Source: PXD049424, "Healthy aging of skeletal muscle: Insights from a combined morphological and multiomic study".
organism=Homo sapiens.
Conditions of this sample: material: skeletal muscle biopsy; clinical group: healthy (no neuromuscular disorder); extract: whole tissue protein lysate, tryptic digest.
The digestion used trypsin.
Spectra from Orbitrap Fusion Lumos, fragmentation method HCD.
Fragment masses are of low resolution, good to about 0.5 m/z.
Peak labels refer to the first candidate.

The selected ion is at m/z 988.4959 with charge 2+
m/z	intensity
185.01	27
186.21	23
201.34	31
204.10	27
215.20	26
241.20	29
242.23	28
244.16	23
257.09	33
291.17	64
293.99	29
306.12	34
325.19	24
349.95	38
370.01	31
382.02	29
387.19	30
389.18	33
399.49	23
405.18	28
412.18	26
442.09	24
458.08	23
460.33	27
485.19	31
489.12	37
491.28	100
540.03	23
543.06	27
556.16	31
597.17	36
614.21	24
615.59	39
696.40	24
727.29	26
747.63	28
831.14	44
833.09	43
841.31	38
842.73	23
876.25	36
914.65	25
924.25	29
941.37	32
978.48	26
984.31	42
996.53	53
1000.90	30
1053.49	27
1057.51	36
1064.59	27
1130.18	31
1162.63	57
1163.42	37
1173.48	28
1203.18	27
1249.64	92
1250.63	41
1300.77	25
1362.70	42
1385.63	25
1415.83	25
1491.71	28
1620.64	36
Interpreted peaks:
ion	m/z
y2	204.10
y3	291.17
y5	491.28
y11	1162.63
y12	1249.64
y13	1362.70
y14	1491.71
y15	1620.64
b4	485.19
b5	614.21
b6	727.29
y4-NH3	387.19
b5-NH3	597.17
y12+i	1250.63
Best hit: NLQEEISDLTDQVSLSGK
Probability: 0.99
Close rivals: -
Modifications: none; Molecular formula: C82H138N22O34; Error: +1.3 ppm; Matched intensity: 30%; Cleavages seen: 8 of 17; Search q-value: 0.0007; Source protein: Myosin-7B (MYH7B, A7E2Y1); Residues: 1553-1570; Measured neutral mass: 1974.977 Da; Residues whose order the peaks leave open: N1-Q3, D8-V13, S14-L15, G17-K18